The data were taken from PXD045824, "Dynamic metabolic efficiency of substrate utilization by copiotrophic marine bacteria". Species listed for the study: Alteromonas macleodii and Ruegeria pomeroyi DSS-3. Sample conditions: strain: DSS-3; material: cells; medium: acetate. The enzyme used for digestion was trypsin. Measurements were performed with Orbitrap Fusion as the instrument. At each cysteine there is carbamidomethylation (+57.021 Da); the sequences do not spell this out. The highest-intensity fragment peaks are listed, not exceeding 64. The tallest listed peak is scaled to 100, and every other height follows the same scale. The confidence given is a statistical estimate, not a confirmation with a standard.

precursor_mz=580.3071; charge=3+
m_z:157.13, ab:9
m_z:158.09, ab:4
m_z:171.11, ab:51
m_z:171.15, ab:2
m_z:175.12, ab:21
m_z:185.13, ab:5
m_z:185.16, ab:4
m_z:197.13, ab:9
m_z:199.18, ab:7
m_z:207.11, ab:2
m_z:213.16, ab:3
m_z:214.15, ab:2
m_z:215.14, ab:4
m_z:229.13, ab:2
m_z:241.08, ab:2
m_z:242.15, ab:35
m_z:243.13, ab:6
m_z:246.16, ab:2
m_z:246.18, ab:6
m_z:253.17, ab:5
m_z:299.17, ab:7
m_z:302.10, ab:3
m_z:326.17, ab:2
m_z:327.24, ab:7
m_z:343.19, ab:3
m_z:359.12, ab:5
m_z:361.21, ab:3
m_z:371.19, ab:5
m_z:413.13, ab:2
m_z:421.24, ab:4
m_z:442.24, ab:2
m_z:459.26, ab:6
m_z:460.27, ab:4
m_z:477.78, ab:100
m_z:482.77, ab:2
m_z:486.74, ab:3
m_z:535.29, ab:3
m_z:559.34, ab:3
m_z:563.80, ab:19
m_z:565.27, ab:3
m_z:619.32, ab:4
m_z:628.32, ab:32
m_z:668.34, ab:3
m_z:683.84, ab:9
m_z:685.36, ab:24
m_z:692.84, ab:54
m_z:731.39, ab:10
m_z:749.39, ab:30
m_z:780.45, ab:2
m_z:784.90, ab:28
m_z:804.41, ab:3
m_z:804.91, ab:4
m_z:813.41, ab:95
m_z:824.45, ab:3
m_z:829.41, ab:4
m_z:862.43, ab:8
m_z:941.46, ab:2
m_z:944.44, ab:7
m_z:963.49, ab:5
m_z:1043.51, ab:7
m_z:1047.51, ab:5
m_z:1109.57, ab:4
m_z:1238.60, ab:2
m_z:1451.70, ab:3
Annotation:
175.12 → y1 +R
246.16 → y2 +A
685.36 → y6
421.24 → y7^2 +R
477.78 → y8^2 +L
535.29 → y9^2 +D
563.80 → y10^2 +G
628.32 → y11^2 +E
692.84 → y12^2 +E
749.39 → y13^2 +L
784.90 → y14^2 +A
813.41 → y15^2 +G
171.11 → b2 +IG
242.15 → b3 +A
158.09 → y1-NH3
229.13 → y2-NH3
442.24 → y4-NH3
668.34 → y6-NH3
1109.57 → y10-NH3
619.32 → y11-H2O^2
683.84 → y12-H2O^2
804.41 → y15-H2O^2
804.91 → y15-NH3^2
214.15 → a3
157.13 → int AL-CO
185.13 → int AL
215.14 → int LE-CO
243.13 → int LE
302.10 → int EGD
371.19 → int GALE
First choice: IGALEEGDLRPENVAR - very high
Modified residues: none
Chemical formula: C73H123N23O26
Bond coverage: 12 of 15
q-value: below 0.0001
Taxon: Ruegeria pomeroyi
Observed mass: 1737.899 Da
Stretches of unproven order: P11-V14
Further peaks fit a co-eluting peptide: LGQMGDVVDVK/2 at m/z 580.80, with y2 246.18, b3 299.17, y3 361.21, y5 559.34, y7 731.39, y8 862.43, y10 1047.51